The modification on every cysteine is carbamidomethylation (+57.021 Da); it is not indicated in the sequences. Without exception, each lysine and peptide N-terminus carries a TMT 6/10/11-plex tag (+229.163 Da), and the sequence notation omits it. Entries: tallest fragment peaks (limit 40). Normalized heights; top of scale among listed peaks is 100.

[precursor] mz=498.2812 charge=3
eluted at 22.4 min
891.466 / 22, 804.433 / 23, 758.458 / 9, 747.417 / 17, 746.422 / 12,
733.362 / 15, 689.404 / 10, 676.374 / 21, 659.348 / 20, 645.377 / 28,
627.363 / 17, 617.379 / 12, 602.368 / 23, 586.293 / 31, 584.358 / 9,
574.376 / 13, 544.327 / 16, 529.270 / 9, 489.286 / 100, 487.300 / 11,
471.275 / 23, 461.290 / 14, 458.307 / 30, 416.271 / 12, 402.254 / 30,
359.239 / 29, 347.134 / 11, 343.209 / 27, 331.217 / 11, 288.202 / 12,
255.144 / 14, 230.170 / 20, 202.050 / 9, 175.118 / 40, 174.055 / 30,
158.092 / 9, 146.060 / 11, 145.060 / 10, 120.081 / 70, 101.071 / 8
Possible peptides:
#1 TASISGAW(+31.99)VALR, probability 0.90
PTMs: dioxidation on W8
Chemical formula: C63[13C]4H110N17[15N]O20
Explained intensity: 61%
Backbone bonds with an ion: 11 of 11
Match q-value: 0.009
Species: Qipengyuania flava
Order not fixed by the main ion series: none
Annotated peaks: 175.12 y1; 288.20 y2; 359.24 y3; 458.31 y4; 676.37 y5; 747.42 y6; 804.43 y7; 891.47 y8; 331.22 b1; 402.25 b2; 489.29 b3; 602.37 b4; 689.40 b5; 746.42 b6; 158.09 y1-NH3; 659.35 y5-NH3; 471.28 b3-H2O; 584.36 b4-H2O; 461.29 a3; 574.38 a4; 145.06 SG internal; 347.13 GAW(+31.99) internal; 230.17 tag ion

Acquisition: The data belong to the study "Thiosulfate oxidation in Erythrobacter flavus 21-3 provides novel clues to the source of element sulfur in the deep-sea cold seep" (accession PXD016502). The biological source of the sample is Qipengyuania flava. The study asks how the cold-seep bacterium Erythrobacter flavus 21-3, which lacks the Sox complex, oxidises thiosulfate and makes zero-valent sulfur. TMT proteomics compared cells grown in 2216E medium with or without 40 mM thiosulfate, harvested at 18 h and 36 h, in three biological replicates. Candidate genes were then tested with knockout mutants. Sample details: strain: 21-3; genome: CP032228; material: cells; genotype: wild type; medium: 2216E marine broth in artificial seawater. Digestion protease: trypsin. MS/MS on Q Exactive Plus, fragmentation by HCD.